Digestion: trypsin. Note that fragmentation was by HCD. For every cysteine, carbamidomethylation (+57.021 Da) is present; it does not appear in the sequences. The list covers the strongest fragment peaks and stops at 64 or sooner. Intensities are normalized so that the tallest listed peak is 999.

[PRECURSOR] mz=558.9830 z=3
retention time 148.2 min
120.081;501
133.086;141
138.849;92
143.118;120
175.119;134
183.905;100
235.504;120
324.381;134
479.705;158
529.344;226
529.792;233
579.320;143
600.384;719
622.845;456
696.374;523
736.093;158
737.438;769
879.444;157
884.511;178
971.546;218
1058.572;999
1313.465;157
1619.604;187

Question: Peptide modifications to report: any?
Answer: No, there is none to report.

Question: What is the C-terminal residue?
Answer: Arginine (R).

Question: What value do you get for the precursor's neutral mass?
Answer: The value is 1673.927 Da, the product of (m/z − 1.00728) and 3.

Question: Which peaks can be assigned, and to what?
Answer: y1 +R = 175.12 | y5 = 529.34 | y6 +A = 600.38 | y7 +H = 737.44 | y8 +F = 884.51 | y9 +S = 971.55 | y10 +S = 1058.57 | y10++ = 529.79 | y11++ +V = 579.32 | y12++ +S = 622.85 | y13++ +F = 696.37 | a2 = 143.12 | imm F = 120.08

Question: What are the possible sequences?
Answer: LGIFSVSSFHALVAAR
Posterior probability: 0.99